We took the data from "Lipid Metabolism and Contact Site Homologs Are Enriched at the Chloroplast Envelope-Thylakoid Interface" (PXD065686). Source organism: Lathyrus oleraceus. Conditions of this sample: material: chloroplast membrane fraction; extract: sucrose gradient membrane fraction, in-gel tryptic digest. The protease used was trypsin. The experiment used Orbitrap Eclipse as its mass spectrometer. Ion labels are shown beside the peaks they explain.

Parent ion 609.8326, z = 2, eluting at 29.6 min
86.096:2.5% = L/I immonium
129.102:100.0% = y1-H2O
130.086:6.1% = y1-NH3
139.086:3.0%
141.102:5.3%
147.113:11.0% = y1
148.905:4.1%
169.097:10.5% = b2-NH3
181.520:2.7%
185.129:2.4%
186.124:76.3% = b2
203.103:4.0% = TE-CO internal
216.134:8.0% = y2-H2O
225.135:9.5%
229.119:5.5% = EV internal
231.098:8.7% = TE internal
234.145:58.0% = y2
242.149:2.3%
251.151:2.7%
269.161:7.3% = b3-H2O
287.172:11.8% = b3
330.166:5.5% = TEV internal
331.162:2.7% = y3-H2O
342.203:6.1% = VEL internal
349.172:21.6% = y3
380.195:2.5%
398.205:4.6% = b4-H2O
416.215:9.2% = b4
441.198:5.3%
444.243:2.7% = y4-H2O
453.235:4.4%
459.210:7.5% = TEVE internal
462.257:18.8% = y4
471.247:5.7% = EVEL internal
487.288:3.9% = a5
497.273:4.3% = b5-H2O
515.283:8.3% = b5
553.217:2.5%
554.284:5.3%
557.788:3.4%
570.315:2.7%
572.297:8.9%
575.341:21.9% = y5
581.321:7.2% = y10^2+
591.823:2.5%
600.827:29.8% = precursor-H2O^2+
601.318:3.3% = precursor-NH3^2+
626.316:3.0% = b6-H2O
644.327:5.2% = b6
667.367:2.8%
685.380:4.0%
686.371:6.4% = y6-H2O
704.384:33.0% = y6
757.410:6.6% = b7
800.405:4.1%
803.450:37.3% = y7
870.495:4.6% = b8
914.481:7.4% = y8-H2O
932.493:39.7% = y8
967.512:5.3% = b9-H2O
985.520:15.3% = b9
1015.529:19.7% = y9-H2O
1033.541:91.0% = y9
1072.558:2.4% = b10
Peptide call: GKTEVELLDSK
Probability correct: 99%
PTMs: none
Error: +0.3 ppm
Explained intensity: 90%
Observed mass: 1217.651 Da